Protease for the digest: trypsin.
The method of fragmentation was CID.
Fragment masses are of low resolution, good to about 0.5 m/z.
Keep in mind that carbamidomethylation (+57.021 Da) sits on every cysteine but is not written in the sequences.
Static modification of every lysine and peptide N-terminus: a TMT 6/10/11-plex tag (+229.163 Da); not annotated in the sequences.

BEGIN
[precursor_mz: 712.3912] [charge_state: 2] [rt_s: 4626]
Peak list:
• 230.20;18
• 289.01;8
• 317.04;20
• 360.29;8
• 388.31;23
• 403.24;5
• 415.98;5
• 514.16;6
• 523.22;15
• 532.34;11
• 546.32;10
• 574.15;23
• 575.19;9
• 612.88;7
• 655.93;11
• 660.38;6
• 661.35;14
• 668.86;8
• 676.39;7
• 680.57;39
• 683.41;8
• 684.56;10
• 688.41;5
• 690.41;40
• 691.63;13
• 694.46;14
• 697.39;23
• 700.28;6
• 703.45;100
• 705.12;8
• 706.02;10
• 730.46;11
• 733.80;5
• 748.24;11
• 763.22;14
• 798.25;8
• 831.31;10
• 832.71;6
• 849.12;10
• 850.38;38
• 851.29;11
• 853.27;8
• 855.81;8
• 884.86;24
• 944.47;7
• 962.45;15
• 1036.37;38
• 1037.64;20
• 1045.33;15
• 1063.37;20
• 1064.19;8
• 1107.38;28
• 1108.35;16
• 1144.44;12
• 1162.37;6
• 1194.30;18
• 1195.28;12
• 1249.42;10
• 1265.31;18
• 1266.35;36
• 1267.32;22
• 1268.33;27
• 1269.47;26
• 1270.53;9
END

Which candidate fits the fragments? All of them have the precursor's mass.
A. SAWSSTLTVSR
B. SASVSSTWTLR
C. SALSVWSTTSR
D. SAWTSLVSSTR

Answer: A
Matched b and y fragment ions: 15 for A, 13 for B, 6 for C and 7 for D.

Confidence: very strong
Fragment assignments:
ion	m/z
a1+	289.01
b1+	317.04
a3+	546.32
b3+	574.15
y5+	575.19
y6+	676.39
parent-H2O++	703.45
b5+	748.24
y7+	763.22
b6-H2O+	831.31
y8+	850.38
y8+ iso1	851.29
b7-H2O+	944.47
b7+	962.45
y9+	1036.37
b8-H2O+	1045.33
b8+	1063.37
b8+ iso1	1064.19
y10+	1107.38
y10+ iso1	1108.35
b9-H2O+	1144.44
b9+	1162.37
b10+	1249.42